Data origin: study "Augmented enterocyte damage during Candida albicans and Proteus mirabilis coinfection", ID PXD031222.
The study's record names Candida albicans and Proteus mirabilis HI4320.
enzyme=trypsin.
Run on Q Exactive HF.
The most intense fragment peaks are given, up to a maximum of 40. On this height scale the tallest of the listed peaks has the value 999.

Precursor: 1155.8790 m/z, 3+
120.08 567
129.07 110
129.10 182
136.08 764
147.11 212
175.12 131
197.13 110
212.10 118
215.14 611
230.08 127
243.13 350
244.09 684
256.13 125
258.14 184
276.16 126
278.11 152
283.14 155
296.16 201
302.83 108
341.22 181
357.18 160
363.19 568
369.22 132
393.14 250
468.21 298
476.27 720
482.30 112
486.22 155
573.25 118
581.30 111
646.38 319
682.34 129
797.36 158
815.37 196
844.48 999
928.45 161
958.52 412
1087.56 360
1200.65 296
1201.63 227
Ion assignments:
147.11: y1
276.16: y2
363.19: y3
476.27: y4
646.38: y6
844.48: y8
958.52: y9
1087.56: y10
1200.65: y11
243.13: b2
486.22: b5
815.37: b8
928.45: b9
129.10: y1-18
258.14: y2-18
296.16: b3-18
468.21: b5-18
581.30: b6-18
682.34: b7-18
797.36: b8-18
215.14: a2
129.07: internal AG
212.10: internal NP
230.08: internal DN
244.09: internal NE
256.13: internal PTG
278.11: internal YN
357.18: internal IEN
369.22: internal PTGI
393.14: internal YDN
482.30: internal PTGIL
120.08: imm F
136.08: imm Y
Potential peptides:
- EIAGDLTDIYNEGTAFYDNYIENPTGILSEK (confidence 90%)
Calculated mass: 3464.6147 Da | Error: +0.1 ppm | Explained intensity: 91% | Backbone bonds with an ion: 13 of 30 | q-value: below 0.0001 | Species: Proteus mirabilis